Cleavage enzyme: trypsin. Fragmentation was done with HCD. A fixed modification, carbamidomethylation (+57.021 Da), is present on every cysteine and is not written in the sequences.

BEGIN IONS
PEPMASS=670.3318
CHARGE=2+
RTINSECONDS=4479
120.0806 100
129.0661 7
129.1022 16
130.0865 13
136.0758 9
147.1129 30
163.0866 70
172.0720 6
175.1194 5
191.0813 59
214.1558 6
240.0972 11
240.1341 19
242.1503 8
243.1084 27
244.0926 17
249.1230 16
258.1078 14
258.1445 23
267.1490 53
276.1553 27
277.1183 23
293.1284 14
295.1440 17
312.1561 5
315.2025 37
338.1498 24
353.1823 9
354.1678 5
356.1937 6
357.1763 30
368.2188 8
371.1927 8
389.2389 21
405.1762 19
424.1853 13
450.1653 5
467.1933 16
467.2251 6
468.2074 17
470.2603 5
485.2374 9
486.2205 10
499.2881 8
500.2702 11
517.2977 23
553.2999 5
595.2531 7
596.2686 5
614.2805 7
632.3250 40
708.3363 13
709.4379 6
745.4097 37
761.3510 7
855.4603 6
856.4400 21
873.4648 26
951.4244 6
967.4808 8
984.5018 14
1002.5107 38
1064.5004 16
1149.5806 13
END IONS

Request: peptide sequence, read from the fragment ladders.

Neutral precursor mass: 1338.649 Da, from m/z 670.3318 at charge 2+.

The y ions, taken from the C-terminus, build up from water plus a proton (19.018):
y1 147.1129: +128.0951 = K
y2 276.1553: +129.0424 = E
y3 389.2389: +113.0836 = L/I
y4 517.2977: +128.0588 = Q
y5 632.3250: +115.0273 = D
y6 745.4097: +113.0847 = L/I
y7 873.4648: +128.0551 = Q
y8 1002.5107: +129.0459 = E
y9 1149.5806: +147.0699 = F
What is left from the last y ion to MH+: 190.08 = F with the terminal +43.01

b ladder, read from the N-terminal end, beginning with a proton (1.007):
b1 191.0813: +190.0740 = F with the terminal +43.01
b2 338.1498: +147.0685 = F
b3 467.1933: +129.0435 = E
b4 595.2531: +128.0598 = Q
b5 708.3363: +113.0832 = L/I
b7 951.4244: +243.0881 = a gap that fits D + Q, or E + N, or G + W (order open)
b8 1064.5004: +113.0760 = L/I
From the end of the b ladder to the whole peptide (MH+, less water): 257.15 = a gap that fits E + K, or R + T (order open)

The peptide in the match is (carb)-FFEQLDQIEK, at 1338.646 Da by calculation. The masses do not tell L from I, so that choice is not read from the ladders.

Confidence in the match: confident, 99%
Annotated peaks:
120.0806 → imm. F
129.1022 → y1-H2O
130.0865 → y1-NH3
147.1129 → y1
163.0866 → a1
191.0813 → b1
214.1558 → internal QL-CO
240.0972 → internal EQ-H2O
242.1503 → internal QL
244.0926 → internal DQ
249.1230 → internal FE-CO
258.1078 → internal EQ
258.1445 → y2-H2O
276.1553 → y2
277.1183 → internal FE
338.1498 → b2
353.1823 → internal EQL-H2O
357.1763 → internal QLD
371.1927 → internal EQL
389.2389 → y3
405.1762 → internal FEQ
467.1933 → b3
470.2603 → internal LDQI
485.2374 → internal QLDQ
486.2205 → internal EQLD
499.2881 → y4-H2O
500.2702 → y4-NH3
517.2977 → y4
595.2531 → b4
632.3250 → y5
708.3363 → b5
745.4097 → y6
855.4603 → y7-H2O
856.4400 → y7-NH3
873.4648 → y7
951.4244 → b7
984.5018 → y8-H2O
1002.5107 → y8
1064.5004 → b8
1149.5806 → y9